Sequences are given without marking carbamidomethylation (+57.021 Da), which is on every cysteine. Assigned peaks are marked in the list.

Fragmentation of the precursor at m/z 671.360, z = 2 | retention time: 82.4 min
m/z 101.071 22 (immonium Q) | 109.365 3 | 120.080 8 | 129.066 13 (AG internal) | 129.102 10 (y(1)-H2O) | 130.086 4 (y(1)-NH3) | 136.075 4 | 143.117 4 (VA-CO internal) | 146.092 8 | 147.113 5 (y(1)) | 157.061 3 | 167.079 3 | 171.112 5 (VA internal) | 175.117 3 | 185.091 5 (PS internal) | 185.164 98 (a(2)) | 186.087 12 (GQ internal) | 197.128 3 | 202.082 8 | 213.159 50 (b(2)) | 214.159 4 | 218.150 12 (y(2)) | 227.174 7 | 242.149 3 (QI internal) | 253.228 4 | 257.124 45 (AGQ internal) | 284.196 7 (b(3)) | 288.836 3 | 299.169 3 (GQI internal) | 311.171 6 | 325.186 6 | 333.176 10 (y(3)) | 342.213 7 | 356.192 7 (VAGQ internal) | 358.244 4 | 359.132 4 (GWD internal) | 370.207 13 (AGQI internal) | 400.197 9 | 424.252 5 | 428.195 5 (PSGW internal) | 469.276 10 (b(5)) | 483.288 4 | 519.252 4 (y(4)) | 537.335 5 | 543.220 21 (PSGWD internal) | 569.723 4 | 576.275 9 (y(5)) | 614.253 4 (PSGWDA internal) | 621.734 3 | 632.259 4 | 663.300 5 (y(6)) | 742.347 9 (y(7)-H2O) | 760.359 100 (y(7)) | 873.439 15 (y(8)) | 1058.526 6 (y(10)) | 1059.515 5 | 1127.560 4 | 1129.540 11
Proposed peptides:
- LVAGQIPSGWDAK | 99%
Mods: none
Calculated monoisotopic mass: 1340.7089 Da
Matched intensity: 79%
Source protein: Fatty acid synthase subunit alpha (DASC09_027220, A0AAV5QKT0)
Neutral mass: 1340.705 Da

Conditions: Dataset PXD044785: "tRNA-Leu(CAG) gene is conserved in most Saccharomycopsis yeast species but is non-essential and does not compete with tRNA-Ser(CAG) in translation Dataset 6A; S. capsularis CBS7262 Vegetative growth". The sample comes from Saccharomycopsis capsularis. The sample: strain: CBS7262; material: cells; time: vegetative growth, 3 days; medium: YPD agar. Digestion of the proteins employed trypsin. Recorded with HCD fragmentation (instrument: Q Exactive).